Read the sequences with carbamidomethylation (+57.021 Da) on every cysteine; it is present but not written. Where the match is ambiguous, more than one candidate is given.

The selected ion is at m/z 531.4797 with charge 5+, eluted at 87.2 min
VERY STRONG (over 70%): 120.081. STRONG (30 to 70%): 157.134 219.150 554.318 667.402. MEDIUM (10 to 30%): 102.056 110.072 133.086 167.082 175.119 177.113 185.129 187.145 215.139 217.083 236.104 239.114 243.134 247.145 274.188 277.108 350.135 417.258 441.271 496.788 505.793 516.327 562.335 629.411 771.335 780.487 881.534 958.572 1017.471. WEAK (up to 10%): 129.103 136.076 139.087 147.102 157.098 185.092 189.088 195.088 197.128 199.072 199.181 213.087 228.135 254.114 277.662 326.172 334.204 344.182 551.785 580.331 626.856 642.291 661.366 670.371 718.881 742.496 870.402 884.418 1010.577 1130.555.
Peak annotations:
175.119 → y1+ +R
417.258 → y2+ +K[GG]
554.318 → y3+ +H
277.662 → y3++
667.402 → y4+ +L
334.204 → y4++
780.487 → y5+ +I
881.534 → y6+ +T
441.271 → y6++
1010.577 → y7+ +E
505.793 → y7++
562.335 → y8++ +L
626.856 → y9++ +E
670.371 → y10++ +S
247.145 → b2+ +FV
1017.471 → b8+
1130.555 → b9+ +L
496.788 → y7-H2O++
661.366 → y10-H2O++
219.150 → a2+
157.098 → int(PS-CO)
167.082 → int(PS-H2O)
185.092 → int(PS)
187.145 → int(TI-CO)
189.088 → int(SE-CO)
197.128 → int(TI-H2O)
199.072 → int(SE-H2O)
215.139 → int(TI)
217.083 → int(SE)
243.134 → int(EL)
326.172 → int(LET-H2O)
344.182 → int(LET)
102.056 → imm E
110.072 → imm H
120.081 → imm F
Ranked matches: {"FVELHFDELPSSELETILHK[GG]R": "confident, 99%"}
Modified residues: a diglycine remnant of ubiquitin on K20
Molecular formula: C120H185N31O37
Theoretical neutral mass: 2652.3548 Da
Intensity explained: 62%
Bonds covered: 13 of 20
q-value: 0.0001
Protein: Midasin (MDN1, Q9NU22)
Protein positions: 1215-1235
Stretches of unproven order: F1-V2, E3-E8, P10-S11

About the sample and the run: The sample is from Homo sapiens. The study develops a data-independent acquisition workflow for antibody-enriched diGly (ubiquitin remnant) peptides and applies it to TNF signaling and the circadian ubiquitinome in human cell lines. The sample: strain: U2OS; material: cells; treatment: MG132 (proteasome inhibitor); dose: 10 µM; time: 4 h; medium: DMEM with 10% fetal bovine serum; extract: diGly (K-ε-GG) antibody enrichment; fraction: pool P1. enzyme=trypsin. Instrument: Q Exactive; fragmentation: HCD.